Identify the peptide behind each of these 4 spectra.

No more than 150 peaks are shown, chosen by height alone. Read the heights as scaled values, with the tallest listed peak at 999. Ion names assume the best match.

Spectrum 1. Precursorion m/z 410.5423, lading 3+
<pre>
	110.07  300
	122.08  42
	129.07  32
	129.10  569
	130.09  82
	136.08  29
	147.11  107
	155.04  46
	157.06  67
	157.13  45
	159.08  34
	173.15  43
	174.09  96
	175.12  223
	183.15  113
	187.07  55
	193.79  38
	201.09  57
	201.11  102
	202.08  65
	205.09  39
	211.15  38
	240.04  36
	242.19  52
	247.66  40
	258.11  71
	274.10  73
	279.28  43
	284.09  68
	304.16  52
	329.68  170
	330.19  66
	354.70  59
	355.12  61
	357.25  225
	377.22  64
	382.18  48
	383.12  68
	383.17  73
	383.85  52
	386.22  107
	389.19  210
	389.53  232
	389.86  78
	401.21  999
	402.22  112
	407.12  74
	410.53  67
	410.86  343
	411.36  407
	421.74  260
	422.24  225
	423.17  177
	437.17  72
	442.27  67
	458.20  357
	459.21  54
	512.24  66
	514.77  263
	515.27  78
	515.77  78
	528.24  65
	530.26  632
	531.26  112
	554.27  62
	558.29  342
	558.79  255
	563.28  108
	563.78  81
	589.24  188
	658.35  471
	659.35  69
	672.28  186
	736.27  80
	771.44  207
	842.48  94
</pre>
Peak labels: [(175.12, "y_1 +R"), (304.16, "y_2 +E"), (401.21, "y_3 +P"), (201.11, "y_3++"), (530.26, "y_4 +E"), (658.35, "y_5 +K"), (329.68, "y_5++"), (771.44, "y_6 +L"), (386.22, "y_6++"), (421.74, "y_7++ +A"), (514.77, "y_9++ +GE"), (558.29, "y_10++ +S"), (202.08, "b_2 +NS"), (512.24, "y_4-H2O"), (377.22, "y_6-H2O++"), (174.09, "a_2"), (159.08, "internal-GE-CO"), (187.07, "internal-GE"), (201.09, "internal-EA"), (242.19, "internal-LK"), (258.11, "internal-GEA"), (274.10, "internal-SGE"), (442.27, "internal-EALK"), (330.19, "y_5++ isotope"), (402.22, "y_3 isotope"), (422.24, "y_7++ isotope"), (515.27, "y_9++ isotope"), (515.77, "y_9++ 2nd isotope"), (531.26, "y_4 isotope"), (558.79, "y_10++ isotope"), (659.35, "y_5 isotope")]
Interpretation: NSGEALKEPER (confident)
Matched intensity: 51%
Protein's organism: Homo sapiens

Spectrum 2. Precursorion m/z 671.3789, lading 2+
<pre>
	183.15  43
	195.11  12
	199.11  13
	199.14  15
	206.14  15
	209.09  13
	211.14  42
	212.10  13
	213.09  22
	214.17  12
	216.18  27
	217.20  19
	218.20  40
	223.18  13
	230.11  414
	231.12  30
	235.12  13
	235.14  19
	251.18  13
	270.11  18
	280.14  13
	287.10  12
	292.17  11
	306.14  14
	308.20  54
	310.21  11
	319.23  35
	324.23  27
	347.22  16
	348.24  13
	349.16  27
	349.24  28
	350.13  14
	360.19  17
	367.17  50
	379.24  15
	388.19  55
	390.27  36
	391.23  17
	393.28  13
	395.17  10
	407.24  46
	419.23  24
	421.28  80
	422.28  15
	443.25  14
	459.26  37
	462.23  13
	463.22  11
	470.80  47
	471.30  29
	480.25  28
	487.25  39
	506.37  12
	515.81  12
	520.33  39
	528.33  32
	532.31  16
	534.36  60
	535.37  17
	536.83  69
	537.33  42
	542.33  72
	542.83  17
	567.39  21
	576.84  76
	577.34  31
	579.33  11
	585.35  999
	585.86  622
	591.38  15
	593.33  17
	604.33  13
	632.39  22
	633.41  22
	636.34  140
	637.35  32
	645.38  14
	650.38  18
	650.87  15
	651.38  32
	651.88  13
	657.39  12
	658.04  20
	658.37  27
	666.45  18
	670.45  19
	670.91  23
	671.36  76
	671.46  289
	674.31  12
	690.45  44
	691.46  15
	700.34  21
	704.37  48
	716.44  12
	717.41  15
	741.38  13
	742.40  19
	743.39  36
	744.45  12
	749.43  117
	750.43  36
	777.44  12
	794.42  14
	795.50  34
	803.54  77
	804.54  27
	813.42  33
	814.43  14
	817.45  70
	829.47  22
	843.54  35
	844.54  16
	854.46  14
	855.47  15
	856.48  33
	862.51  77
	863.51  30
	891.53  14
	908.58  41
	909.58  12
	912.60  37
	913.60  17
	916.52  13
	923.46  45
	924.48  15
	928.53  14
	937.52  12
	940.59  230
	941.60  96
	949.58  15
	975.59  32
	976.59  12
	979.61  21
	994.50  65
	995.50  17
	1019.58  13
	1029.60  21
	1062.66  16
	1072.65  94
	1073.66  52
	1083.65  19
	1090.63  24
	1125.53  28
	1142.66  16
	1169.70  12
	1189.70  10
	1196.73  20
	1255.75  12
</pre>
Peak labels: [(230.11, "y_2 +PN"), (367.17, "y_3 +H"), (480.25, "y_4 +L"), (579.33, "y_5 +V"), (636.34, "y_6 +G"), (749.43, "y_7 +L"), (1072.65, "y_10 +PLL"), (536.83, "y_10++"), (1169.70, "y_11 +P"), (585.35, "y_11++"), (270.11, "b_2 +[Carbamyl]-EP"), (593.33, "b_5 +PLL"), (975.59, "b_9"), (212.10, "y_2-H2O"), (213.09, "y_2-NH3"), (349.16, "y_3-H2O"), (576.84, "y_11-NH3++"), (462.23, "b_4-H2O"), (183.15, "internal-PL-CO"), (195.11, "internal-PP"), (211.14, "internal-PL"), (235.12, "internal-HP"), (308.20, "internal-PPL"), (324.23, "internal-PLL"), (407.24, "internal-GVLH"), (421.28, "internal-PPLL"), (534.36, "internal-PPLLL"), (591.38, "internal-PPLLLG"), (231.12, "y_2 isotope"), (422.28, "internal-PPLL isotope"), (535.37, "internal-PPLLL isotope"), (537.33, "y_10++ isotope"), (577.34, "y_11-NH3++ isotope"), (585.86, "y_11++ isotope"), (637.35, "y_6 isotope"), (750.43, "y_7 isotope"), (976.59, "b_9 isotope"), (1073.66, "y_10 isotope")]
Interpretation: [Carbamyl]-EPPLLLGVLHPN (confident)
Matched intensity: 52%
Protein's organism: Homo sapiens

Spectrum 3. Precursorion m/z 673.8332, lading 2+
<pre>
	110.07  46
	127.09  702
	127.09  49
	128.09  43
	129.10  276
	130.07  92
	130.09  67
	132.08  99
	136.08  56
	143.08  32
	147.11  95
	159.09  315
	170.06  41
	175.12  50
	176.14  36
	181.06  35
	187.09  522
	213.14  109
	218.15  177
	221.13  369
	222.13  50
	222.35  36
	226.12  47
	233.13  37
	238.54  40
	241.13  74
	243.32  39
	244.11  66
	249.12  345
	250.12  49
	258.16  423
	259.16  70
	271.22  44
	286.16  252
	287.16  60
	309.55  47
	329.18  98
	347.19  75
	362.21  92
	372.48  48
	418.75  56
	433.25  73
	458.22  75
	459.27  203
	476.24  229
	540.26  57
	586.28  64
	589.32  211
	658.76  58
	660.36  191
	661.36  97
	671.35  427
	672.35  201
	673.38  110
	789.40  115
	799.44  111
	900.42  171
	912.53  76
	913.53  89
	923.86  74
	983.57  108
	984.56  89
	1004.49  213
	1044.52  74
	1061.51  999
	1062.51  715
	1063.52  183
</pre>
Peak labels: [(147.11, "y_1 +K"), (218.15, "y_2 +A"), (347.19, "y_3 +E"), (476.24, "y_4 +E"), (589.32, "y_5 +L"), (660.36, "y_6 +A"), (789.40, "y_7 +E"), (1004.49, "y_9 +SQ"), (1061.51, "y_10 +G"), (286.16, "b_2 +VW"), (129.10, "y_1-H2O"), (130.09, "y_1-NH3"), (329.18, "y_3-H2O"), (458.22, "y_4-H2O"), (900.42, "y_8-NH3"), (540.26, "b_5-H2O"), (258.16, "a_2"), (244.11, "internal-WG"), (159.09, "imm(W)"), (259.16, "a_2 isotope"), (287.16, "b_2 isotope"), (661.36, "y_6 isotope"), (1062.51, "y_10 isotope"), (1063.52, "y_10 2nd isotope")]
Interpretation: VWGSQEALEEAK (confident)
Matched intensity: 51%
Protein's organism: Homo sapiens

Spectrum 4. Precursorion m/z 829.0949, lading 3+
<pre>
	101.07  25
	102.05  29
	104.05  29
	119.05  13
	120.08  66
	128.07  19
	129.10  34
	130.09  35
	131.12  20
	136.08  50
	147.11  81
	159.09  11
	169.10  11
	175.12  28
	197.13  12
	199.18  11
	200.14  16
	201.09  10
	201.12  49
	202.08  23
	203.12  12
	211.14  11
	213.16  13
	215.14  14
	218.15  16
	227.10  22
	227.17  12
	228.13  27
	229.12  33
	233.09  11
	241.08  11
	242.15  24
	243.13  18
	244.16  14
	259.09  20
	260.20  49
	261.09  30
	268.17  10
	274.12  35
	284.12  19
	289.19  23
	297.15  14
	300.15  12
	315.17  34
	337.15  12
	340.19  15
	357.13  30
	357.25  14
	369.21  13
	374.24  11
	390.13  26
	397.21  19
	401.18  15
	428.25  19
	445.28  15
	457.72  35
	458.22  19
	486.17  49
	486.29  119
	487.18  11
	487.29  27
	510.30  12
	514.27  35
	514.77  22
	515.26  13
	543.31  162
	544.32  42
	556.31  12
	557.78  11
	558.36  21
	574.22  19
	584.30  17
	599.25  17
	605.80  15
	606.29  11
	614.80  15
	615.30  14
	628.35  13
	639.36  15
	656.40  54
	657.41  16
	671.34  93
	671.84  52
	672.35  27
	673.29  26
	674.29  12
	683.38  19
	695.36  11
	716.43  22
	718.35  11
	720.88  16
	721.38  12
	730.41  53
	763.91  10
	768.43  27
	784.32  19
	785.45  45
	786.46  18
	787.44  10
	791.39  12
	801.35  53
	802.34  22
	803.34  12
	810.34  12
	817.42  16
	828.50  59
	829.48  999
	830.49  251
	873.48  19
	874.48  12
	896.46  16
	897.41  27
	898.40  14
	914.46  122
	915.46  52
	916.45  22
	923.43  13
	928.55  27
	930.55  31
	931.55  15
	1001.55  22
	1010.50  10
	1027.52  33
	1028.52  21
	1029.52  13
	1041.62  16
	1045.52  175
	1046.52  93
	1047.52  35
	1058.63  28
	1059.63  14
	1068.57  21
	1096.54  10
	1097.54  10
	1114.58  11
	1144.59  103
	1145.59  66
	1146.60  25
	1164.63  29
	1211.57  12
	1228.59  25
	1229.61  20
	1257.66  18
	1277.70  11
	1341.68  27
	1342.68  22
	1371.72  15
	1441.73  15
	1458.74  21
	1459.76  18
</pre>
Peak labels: [(147.11, "y_1 +K"), (260.20, "y_2 +L"), (486.29, "y_4 +PE"), (543.31, "y_5 +G"), (656.40, "y_6 +L"), (1045.52, "y_9 +MEE"), (1144.59, "y_10 +V"), (1257.66, "y_11 +L"), (1371.72, "y_12 +N"), (1458.74, "y_13 +S"), (791.39, "y_21+++"), (274.12, "b_2 +LC[Carbamidomethyl]"), (574.22, "b_5 +GNE"), (801.35, "b_7 +VQ"), (1027.52, "b_9 +IL"), (1228.59, "b_11 +SN"), (1341.68, "b_12 +L"), (129.10, "y_1-H2O"), (130.09, "y_1-NH3"), (639.36, "y_6-NH3"), (1441.73, "y_13-NH3"), (720.88, "y_13-H2O++"), (784.32, "b_7-NH3"), (897.41, "b_8-NH3"), (1010.50, "b_9-NH3"), (1096.54, "b_10-H2O"), (1097.54, "b_10-NH3"), (1211.57, "b_11-NH3"), (199.18, "internal-IL-CO"), (200.14, "internal-VQ-CO"), (201.12, "internal-LS"), (202.08, "internal-SN"), (213.16, "internal-LV"), (215.14, "internal-EL-CO"), (227.10, "internal-PE"), (227.17, "internal-IL"), (228.13, "internal-VQ"), (229.12, "internal-EV"), (233.09, "internal-ME-CO"), (241.08, "internal-EE-H2O"), (242.15, "internal-QI"), (243.13, "internal-EL"), (259.09, "internal-EE"), (261.09, "internal-ME"), (268.17, "internal-LGP"), (284.12, "internal-GPE"), (297.15, "internal-LSN-H2O"), (300.15, "internal-ELG"), (315.17, "internal-LSN"), (340.19, "internal-PEL"), (390.13, "internal-MEE"), (397.21, "internal-ELGP"), (428.25, "internal-ILSN"), (101.07, "imm(Q)"), (102.05, "imm(E)"), (104.05, "imm(M)"), (487.29, "y_4 isotope"), (544.32, "y_5 isotope"), (721.38, "y_13-H2O++ isotope"), (898.40, "b_8-NH3 isotope"), (1028.52, "b_9 isotope"), (1029.52, "b_9 2nd isotope"), (1046.52, "y_9 isotope"), (1047.52, "y_9 2nd isotope"), (1145.59, "y_10 isotope"), (1146.60, "y_10 2nd isotope"), (1342.68, "b_12 isotope"), (1459.76, "y_13 isotope")]
Interpretation: LC[Carbamidomethyl]GNEVQILSNLVMEELGPELK (confident)
Matched intensity: 41%
Protein's organism: Homo sapiens

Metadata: Sample species: Homo sapiens. Tandem mass spectra were obtained by HCD.